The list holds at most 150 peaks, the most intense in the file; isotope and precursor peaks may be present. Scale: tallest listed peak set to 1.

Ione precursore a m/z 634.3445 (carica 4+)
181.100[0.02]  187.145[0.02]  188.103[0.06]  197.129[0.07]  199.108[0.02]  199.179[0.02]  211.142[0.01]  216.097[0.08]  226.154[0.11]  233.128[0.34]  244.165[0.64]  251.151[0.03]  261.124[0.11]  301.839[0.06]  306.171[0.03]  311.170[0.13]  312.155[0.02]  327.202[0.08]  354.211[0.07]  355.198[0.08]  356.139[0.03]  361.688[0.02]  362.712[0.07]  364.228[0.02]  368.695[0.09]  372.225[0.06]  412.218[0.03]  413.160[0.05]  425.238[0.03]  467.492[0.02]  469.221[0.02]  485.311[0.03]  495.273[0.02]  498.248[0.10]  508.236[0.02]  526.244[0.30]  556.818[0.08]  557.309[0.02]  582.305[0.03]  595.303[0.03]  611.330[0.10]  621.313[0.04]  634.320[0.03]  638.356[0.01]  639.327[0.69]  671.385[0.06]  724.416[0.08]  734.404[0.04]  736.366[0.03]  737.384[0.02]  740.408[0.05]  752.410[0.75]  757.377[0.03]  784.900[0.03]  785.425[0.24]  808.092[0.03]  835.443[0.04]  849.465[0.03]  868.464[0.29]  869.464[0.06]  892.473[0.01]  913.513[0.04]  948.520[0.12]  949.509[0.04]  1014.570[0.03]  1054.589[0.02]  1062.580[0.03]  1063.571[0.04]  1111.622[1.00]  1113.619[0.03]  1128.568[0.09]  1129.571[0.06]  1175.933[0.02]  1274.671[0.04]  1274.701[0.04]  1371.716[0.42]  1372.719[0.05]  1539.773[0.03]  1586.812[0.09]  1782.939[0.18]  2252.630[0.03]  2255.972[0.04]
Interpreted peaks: 244.165 y(2) | 372.225 y(3) | 485.311 y(4) | 671.385 y(5) | 785.425 y(6) | 913.513 y(7) | 1014.570 y(8) | 1111.622 y(9) | 1274.701 y(10) | 1371.716 y(11) | 1586.812 y(13) | 1782.939 y(15) | 526.244 b(5) | 639.327 b(6) | 752.410 b(7) | 849.465 b(8) | 425.238 b(8)(2+) | 948.520 b(9) | 1062.580 b(10) | 582.305 b(11)(2+) | 226.154 y(2)-18 | 354.211 y(3)-18 | 355.198 y(3)-17 | 784.900 y(13)-18(2+) | 508.236 b(5)-18 | 621.313 b(6)-18 | 734.404 b(7)-18 | 498.248 a(5) | 611.330 a(6) | 724.416 a(7) | 188.103 int(NT-28) | 197.129 int(PV) | 199.108 int(TP) | 211.142 int(LP) | 216.097 int(NT) | 233.128 int(PY-28) | 251.151 int(HL) | 261.124 int(PY) | 311.170 int(PVN) | 327.202 int(PTK) | 356.139 int(SMH) | 412.218 int(PVNT) | 413.160 int(GSMH) | 469.221 int(SMHL) | 495.273 int(MHLL) | 740.408 int(PTKNWL) | 1372.719 y(11) 13C
Leading candidate: IGSMHLLPVNTPYPTKNWLQPK
ID confidence: 99%
Share of listed intensity explained: 82%
From protein: Biotin carboxylase (SMACR_09567, A0A8S8ZG96)
Protein positions: 1496-1517
Organism: Sordaria macrospora
Order not shown by the fragments: I1-H5, P21-K22

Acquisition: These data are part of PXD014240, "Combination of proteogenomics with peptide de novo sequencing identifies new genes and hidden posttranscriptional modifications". The sample was prepared from Sordaria macrospora. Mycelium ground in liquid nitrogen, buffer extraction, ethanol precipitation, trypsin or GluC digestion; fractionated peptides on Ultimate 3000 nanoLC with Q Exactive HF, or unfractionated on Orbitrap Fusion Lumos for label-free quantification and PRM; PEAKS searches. Experimental condition: strain: R19027 (wild type); genotype: wild type; genome: PRJNA391581; material: mycelium; time: 7 days; medium: BMM liquid medium; method: trypsin digestion, pH 8. For digestion, trypsin was used.